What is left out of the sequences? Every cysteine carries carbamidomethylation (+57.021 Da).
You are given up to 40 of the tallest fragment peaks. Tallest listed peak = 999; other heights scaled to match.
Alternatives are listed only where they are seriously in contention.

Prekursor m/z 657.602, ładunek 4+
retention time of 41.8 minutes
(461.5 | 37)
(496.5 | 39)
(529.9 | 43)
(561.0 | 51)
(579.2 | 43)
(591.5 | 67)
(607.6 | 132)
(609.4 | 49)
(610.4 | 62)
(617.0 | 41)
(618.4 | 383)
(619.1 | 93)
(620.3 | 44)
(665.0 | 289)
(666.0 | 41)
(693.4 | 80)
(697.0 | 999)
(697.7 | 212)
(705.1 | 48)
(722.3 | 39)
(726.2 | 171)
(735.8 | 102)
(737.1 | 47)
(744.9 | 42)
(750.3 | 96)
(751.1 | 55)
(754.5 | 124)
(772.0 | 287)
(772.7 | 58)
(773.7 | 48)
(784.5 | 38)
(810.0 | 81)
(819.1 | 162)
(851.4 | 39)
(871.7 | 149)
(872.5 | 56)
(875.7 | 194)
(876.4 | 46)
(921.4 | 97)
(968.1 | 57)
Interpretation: SNIHLQGKLEDPAIRWQM(ox)ALYK (almost certain)
Chemical formula: C118H187N33O33S
Monoisotopic mass: 2626.3690 Da
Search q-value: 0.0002
Source protein: Ryanodine receptor 2 (Ryr2, E9Q401)
Location: 3510-3531
Protein's organism: Mus musculus
Precursor neutral mass: 2626.379 Da
Order taken from the database: S1-I3, L5-Q6, P12-A19, L20-K22
What each peak is: 618.4 [b11++]; 693.4 [b6]; 697.0 [y11++]; 726.2 [y18+++]; 735.8 [b19+++]; 750.3 [b7]; 751.1 [b7 13C]; 754.5 [y12++]; 772.0 [y19+++]; 819.1 [y13++]; 875.7 [y14++]; 921.4 [b16-NH3++ or b16-H2O++]; 968.1 [y16++]

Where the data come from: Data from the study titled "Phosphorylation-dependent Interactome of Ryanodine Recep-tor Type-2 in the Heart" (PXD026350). Species: Mus musculus. Conditions of this sample: material: heart ventricle lysate. Digestion of the proteins employed trypsin. Run on LTQ Orbitrap Discovery, fragmented with CID. MS2 resolution: low (0.5 m/z tolerance).